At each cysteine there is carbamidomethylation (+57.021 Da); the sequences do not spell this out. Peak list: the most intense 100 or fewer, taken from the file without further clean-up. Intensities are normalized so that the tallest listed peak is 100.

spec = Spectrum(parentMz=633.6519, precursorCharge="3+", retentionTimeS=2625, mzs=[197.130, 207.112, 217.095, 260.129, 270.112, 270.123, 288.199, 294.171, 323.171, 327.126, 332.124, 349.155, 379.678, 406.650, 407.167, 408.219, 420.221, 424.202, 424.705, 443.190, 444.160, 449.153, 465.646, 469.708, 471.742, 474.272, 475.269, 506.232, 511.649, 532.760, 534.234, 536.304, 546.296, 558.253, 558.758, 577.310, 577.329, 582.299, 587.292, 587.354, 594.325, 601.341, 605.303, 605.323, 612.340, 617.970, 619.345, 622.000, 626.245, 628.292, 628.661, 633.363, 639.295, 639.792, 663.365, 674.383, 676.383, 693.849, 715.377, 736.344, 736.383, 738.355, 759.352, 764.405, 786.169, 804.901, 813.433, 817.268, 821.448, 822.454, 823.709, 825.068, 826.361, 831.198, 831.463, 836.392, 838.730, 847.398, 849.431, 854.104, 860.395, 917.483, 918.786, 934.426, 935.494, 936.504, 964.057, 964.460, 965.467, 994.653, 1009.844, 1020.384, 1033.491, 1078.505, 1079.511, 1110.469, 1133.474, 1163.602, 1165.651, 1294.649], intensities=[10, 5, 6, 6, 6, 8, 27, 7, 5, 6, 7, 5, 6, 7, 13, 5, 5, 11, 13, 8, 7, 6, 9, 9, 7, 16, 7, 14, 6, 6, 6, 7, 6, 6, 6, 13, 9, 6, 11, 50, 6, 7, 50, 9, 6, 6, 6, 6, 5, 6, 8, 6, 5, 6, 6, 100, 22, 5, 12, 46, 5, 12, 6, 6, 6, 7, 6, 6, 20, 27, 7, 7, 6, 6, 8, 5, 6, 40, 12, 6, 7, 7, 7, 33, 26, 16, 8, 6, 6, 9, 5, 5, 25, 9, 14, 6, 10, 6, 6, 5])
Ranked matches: {"HGPDVVMLDNFSLADLR": "very strong"}
Calculated monoisotopic mass: 1897.9356 Da | Error: -0.9 ppm | Matched intensity: 44% | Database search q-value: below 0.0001 | Organism: Caulobacter vibrioides
Assigned peaks: 288.199 is y2, 407.167 is b4, 474.272 is y4, 506.232 is b5, 577.310 is a6, 582.299 is y10^2, 587.292 is b6-H2O, 587.354 is y5, 605.303 is b6, 674.383 is y6, 736.344 is b7, 821.448 is y7, 849.431 is b8, 917.483 is y8-H2O, 935.494 is y8, 936.504 is y8 13C, 964.460 is b9, 965.467 is b9 13C, 1033.491 is y9-NH3, 1078.505 is b10, 1163.602 is y10, 1294.649 is y11

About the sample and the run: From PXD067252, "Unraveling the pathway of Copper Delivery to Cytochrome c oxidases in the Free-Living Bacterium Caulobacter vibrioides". Organism of origin: Caulobacter vibrioides NA1000. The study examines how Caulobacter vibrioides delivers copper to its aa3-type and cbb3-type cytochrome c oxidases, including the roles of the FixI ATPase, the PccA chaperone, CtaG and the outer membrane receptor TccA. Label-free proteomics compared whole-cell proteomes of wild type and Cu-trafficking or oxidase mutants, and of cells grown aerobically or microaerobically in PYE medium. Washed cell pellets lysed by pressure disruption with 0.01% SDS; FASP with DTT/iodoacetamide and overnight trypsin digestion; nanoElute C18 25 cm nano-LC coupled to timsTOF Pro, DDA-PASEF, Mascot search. Sample details: strain: NA1000; material: whole cells. The digestion used trypsin. Spectrometer: timsTOF Pro.